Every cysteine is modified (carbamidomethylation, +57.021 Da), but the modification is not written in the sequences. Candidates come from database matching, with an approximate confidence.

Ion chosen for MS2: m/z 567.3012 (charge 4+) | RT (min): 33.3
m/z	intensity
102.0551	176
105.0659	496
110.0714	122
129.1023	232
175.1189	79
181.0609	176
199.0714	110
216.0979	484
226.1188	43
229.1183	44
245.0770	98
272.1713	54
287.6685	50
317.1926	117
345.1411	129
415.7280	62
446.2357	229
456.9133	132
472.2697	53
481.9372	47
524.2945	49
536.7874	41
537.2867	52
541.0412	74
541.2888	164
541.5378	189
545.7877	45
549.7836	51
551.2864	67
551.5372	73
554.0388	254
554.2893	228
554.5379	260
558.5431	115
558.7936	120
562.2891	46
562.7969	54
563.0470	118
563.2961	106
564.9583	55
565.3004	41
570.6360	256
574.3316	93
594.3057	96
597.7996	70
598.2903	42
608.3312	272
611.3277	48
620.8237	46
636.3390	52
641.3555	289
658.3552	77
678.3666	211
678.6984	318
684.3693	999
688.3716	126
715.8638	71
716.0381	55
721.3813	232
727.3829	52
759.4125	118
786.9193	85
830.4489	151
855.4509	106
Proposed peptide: SQEVIHEKKDEIAANKEAAR
P(correct): 99%
Calculated mass: 2265.1713 Da | Precursor mass error: +1.9 ppm | Intensity explained: 54% | Bond coverage: 17 of 19 | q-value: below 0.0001 | Order taken from the database: S1-Q2
Identified fragments: 102.0551 imm E | 110.0714 imm H | 175.1189 y1 | 199.0714 b2-NH3 | 216.0979 b2 | 229.1183 EV internal | 245.0770 DE internal | 287.6685 y5++ | 317.1926 y3 | 345.1411 b3 | 415.7280 y8++ | 446.2357 y4 | 472.2697 y9++ | 481.9372 y13+++ | 536.7874 y10++ | 537.2867 y10++ M+1 | 562.7969 p-H2O++++ | 563.0470 p-NH3++++ | 563.2961 p-NH3++++ M+1 | 564.9583 b15+++ | 570.6360 y15+++ | 574.3316 y5 | 594.3057 y11++ | 608.3312 y16+++ | 641.3555 y17+++ | 658.3552 y12++ | 684.3693 y18+++ | 688.3716 y6 | 759.4125 y7 | 786.9193 y14++ | 830.4489 y8 | 855.4509 y15++

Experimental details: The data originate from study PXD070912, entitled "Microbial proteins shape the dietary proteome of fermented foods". Conditions of this sample: material: tempeh; extract: SDS lysate, S-Trap tryptic peptides. Protein cleavage by trypsin. Fragmentation: HCD; instrument: Orbitrap Exploris 480.